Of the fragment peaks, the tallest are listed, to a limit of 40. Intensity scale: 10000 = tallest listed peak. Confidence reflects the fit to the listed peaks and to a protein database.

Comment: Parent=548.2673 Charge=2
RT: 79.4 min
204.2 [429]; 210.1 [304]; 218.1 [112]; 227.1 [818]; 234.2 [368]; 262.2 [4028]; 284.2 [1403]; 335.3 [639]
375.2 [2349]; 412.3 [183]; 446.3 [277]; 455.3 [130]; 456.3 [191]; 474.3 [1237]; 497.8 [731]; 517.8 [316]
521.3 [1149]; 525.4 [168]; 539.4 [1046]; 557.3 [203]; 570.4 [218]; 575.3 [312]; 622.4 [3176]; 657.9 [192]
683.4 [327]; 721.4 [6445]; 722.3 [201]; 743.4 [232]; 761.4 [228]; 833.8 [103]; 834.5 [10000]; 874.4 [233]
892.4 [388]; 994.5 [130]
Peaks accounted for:
204.2,y2
335.3,y3
521.3,y4
622.4,y5
721.4,y6
834.5,y7
497.8,y8 2+
262.2,b2
375.2,b3
474.3,b4
575.3,b5
761.4,b6
892.4,b7
456.3,b4-H2O
557.3,b5-H2O
743.4,b6-H2O
874.4,b7-H2O
234.2,a2
446.3,a4
539.4,precursor-H2O 2+
722.3,y6 iso1
Candidate peptides:
1. TC(+57.02)IVTWMGK (confident)
Chemical formula: C48H78N12O13S2 | Cleavages seen: 7 of 8 | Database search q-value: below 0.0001 | Protein: fructose-bisphosphate aldolase (AB1Y20_017193, A0AB34IAX9) | Position in protein: 326-334

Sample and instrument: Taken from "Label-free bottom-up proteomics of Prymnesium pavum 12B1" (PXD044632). Species: Prymnesium parvum. Experimental condition: strain: 12B1; material: lyophilized cell pellet; extract: tryptic peptides (urea/SDS lysate). The protein sample was treated with trypsin for digestion. Recorded with CID fragmentation (instrument: Orbitrap Fusion). Fragments were measured at unit resolution, so match them within 0.5 m/z.